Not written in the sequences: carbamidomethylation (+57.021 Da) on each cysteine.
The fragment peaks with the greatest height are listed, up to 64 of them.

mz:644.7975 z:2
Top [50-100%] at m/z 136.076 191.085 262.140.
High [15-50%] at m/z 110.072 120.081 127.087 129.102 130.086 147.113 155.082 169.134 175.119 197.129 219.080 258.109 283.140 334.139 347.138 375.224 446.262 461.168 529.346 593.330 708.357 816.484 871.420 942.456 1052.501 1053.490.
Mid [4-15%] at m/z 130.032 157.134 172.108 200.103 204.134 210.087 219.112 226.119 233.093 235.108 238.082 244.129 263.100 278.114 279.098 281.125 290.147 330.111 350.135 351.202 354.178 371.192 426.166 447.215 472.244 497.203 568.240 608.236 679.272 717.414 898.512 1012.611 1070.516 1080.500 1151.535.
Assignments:
* 147.113 = y1 +K
* 262.140 = y2 +D
* 375.224 = y3 +L
* 446.262 = y4 +A
* 593.330 = y5 +F
* 708.357 = y6 +D
* 871.420 = y7 +Y
* 942.456 = y8 +A
* 1070.516 = y9 +Q
* 219.080 = b2 +M(+15.99)A
* 347.138 = b3 +Q
* 129.102 = y1-H2O
* 130.086 = y1-NH3
* 244.129 = y2-H2O
* 1052.501 = y9-H2O
* 1053.490 = y9-NH3
* 155.082 = b2-CH4SO
* 283.140 = b3-CH4SO
* 330.111 = b3-NH3
* 354.178 = b4-CH4SO
* 191.085 = a2
* 172.108 = internal AQ-CO
* 200.103 = internal AQ
* 219.112 = internal FA
* 235.108 = internal AY
* 279.098 = internal YD
* 334.139 = internal DFA
* 350.135 = internal AYD
* 426.166 = internal YDF
* 497.203 = internal AYDF
* 120.081 = immonium F
* 136.076 = immonium Y
Leading candidate: M(+15.99)AQAYDFALDK (secure)
Modifications: oxidation on M1
Molecular formula: C57H85N13O19S
Precursor mass error: -0.1 ppm
Intensity explained: 66%
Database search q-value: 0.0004
Observed mass: 1287.580 Da
Order not shown by the fragments: M1-A2

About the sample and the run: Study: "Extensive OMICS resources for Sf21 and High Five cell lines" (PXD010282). The study's record names Spodoptera frugiperda and Trichoplusia ni. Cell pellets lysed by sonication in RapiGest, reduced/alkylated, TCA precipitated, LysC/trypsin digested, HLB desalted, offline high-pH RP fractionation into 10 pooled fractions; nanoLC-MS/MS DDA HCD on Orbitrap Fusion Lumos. Recorded for this sample: strain: Sf21; material: cells; extract: tryptic peptides, high pH reversed-phase prefractionated; method: MaxQuant Andromeda peak list, HCD FTMS. The digesting enzyme was trypsin. Peaks come from MaxQuant's processed lists, in which most multiply charged fragments are given as 1+.